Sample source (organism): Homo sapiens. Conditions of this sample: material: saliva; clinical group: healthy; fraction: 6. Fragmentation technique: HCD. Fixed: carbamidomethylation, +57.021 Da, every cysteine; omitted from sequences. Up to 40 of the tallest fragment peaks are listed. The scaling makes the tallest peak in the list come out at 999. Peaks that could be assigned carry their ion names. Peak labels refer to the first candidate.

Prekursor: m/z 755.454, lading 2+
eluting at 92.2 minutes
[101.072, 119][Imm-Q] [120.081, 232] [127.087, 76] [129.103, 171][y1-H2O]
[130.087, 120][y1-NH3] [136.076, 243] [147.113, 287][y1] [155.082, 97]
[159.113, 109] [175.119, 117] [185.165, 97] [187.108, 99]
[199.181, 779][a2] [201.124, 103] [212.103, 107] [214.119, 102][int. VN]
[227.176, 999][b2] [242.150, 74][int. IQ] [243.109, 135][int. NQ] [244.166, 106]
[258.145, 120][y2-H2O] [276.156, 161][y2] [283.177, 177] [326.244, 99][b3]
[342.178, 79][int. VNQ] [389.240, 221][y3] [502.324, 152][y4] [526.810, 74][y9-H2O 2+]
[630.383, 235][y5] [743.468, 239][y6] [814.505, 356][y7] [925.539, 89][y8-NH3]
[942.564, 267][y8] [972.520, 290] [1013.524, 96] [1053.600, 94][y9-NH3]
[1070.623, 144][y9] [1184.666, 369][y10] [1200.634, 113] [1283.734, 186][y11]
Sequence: LLVNQQAIQILEK
How sure: confident
Elemental formula: C68H120N18O20
Backbone bonds with an ion: 11 of 12
From protein: Guanylate-binding protein 6 (GBP6, Q6ZN66)
Position in protein: 21-33
Taxon: Homo sapiens
Neutral mass: 1508.893 Da